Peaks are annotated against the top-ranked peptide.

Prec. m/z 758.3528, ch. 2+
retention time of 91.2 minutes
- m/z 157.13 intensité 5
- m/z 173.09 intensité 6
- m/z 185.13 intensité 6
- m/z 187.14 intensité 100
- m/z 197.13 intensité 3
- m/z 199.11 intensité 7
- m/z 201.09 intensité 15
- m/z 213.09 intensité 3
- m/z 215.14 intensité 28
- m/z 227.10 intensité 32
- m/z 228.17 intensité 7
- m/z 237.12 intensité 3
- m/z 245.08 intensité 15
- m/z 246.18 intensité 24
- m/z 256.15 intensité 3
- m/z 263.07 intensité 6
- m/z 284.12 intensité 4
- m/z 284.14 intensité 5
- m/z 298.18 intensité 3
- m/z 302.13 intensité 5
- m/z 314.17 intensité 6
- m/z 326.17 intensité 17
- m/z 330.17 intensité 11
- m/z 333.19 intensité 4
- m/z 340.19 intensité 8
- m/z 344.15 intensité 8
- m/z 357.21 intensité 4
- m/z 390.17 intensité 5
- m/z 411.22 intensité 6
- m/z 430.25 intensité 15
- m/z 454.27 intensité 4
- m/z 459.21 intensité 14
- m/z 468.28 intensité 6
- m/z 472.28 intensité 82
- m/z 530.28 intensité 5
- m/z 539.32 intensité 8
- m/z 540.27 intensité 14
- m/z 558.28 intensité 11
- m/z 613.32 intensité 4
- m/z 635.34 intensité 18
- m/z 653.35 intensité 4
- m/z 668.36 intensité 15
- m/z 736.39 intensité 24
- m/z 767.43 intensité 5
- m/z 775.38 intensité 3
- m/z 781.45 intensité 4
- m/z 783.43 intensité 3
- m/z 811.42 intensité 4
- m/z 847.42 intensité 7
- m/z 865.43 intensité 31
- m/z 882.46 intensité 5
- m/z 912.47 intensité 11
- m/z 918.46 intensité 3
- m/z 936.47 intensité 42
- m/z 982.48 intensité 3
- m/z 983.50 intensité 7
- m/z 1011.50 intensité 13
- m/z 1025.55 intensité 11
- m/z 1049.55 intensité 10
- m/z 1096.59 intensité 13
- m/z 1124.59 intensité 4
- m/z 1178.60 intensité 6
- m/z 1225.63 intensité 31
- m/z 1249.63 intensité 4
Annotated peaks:
mz,ion
263.07,b2
333.19,y2
430.25,y3
982.48,y7
1178.60,y9-H2O
Proposed peptides:
#1 M(ox)DGTLNFYQPWK (0.90)
Modifications: oxidation on M1 | Molecular formula: C70H98N16O20S | Theoretical neutral mass: 1514.6864 Da | Precursor mass error: +3.1 ppm | Share of listed intensity explained: 4% | Backbone bonds with an ion: 4 of 11 | Order taken from the database: M1-D2, G3-L5, N6-Q9, W11-K12

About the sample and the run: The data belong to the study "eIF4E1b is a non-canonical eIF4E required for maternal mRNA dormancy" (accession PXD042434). organism=Danio rerio. The enzyme used for digestion was trypsin. The fragmentation method was HCD.